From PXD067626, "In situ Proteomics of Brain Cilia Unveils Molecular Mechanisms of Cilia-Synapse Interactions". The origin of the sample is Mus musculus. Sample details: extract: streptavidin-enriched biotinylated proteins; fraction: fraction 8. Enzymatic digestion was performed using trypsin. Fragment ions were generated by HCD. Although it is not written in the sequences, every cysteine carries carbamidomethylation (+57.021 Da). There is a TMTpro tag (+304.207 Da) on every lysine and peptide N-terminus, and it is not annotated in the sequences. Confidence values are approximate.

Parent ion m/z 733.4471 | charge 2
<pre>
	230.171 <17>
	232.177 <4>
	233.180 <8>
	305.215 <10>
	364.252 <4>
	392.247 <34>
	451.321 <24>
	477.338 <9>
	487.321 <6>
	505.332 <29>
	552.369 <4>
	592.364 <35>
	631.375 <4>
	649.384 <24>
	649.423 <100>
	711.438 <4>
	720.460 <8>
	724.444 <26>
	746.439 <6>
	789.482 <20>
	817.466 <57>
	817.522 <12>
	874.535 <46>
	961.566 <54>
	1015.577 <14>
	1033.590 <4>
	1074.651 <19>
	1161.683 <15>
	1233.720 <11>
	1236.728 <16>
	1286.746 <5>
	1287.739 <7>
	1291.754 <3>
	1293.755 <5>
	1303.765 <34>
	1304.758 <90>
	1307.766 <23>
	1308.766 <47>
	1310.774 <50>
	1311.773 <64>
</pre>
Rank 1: SISGPAPTK
Estimated probability: 99%
Modified residues: only the fixed ones | Elemental formula: C53[13C]14H114N12[15N]4O19 | Theoretical neutral mass: 1464.8797 Da | Matched intensity: 48% | Backbone bonds with an ion: 8 of 8 | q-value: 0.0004 | Protein: Synapsin-1 (Syn1, O88935) | Location: 568-576 | Taxon: Mus musculus | Neutral mass: 1464.880 Da | Peptide ends: one end was not made by the enzyme
Identified fragments: 305.215 (tag ion), 364.252 (a1), 392.247 (b1), 451.321 (y1), 477.338 (a2), 487.321 (b2-H2O), 505.332 (b2), 552.369 (y2), 592.364 (b3), 631.375 (b4-H2O), 649.384 (b4), 649.423 (y3), 720.460 (y4), 724.444 (precursor-H2O^2+), 746.439 (b5), 874.535 (y6), 961.566 (y7), 1015.577 (b8), 1074.651 (y8)